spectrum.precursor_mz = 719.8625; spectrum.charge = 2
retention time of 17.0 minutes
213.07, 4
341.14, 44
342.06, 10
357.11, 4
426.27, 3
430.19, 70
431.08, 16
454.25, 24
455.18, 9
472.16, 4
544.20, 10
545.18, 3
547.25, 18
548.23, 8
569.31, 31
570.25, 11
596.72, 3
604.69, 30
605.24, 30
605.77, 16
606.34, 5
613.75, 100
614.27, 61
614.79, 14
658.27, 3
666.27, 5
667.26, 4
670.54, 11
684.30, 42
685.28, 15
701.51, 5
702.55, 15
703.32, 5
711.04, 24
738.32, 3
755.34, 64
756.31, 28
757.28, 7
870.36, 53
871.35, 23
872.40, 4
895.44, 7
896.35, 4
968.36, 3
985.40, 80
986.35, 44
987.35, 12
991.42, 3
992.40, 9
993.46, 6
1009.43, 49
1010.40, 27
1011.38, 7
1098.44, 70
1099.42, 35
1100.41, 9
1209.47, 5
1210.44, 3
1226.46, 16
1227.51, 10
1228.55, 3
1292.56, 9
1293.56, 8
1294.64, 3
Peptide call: VIQIDDPNNPGEK
Est. probability: 99%
Next best: n/a
Theoretical neutral mass: 1437.7100 Da
Mass error: +0.3 ppm
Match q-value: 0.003
Residues the ladder does not order: P10-E12
Peak assignments: 430.19 y4; 544.20 y5; 658.27 y6; 755.34 y7; 870.36 y8; 985.40 y9; 1098.44 y10; 1226.46 y11; 613.75 y11++; 670.54 y12++; 213.07 b2; 341.14 b3; 454.25 b4; 569.31 b5; 684.30 b6; 895.44 b8; 1009.43 b9; 1292.56 b12; 738.32 y7-NH3; 968.36 y9-NH3; 1209.47 y11-NH3; 666.27 b6-H2O; 991.42 b9-H2O; 992.40 b9-NH3; 426.27 a4; 711.04 precursor-H2O++; 431.08 y4 isotope; 455.18 b4 isotope; 545.18 y5 isotope; 570.25 b5 isotope; 685.28 b6 isotope; 756.31 y7 isotope; 871.35 y8 isotope; 896.35 b8 isotope; 986.35 y9 isotope; 993.46 b9-NH3 isotope; 1010.40 b9 isotope; 1099.42 y10 isotope; 1210.44 y11-NH3 isotope; 1227.51 y11 isotope; 1293.56 b12 isotope

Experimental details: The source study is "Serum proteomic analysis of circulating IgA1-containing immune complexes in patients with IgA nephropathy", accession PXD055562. The sample: organism: Homo sapiens; material: blood serum; extract: polymeric IgA1 fraction. Peptides were produced with trypsin as the protease. The peptides were measured on LTQ Orbitrap Velos. The fragment scans are low resolution (about ±0.5 m/z).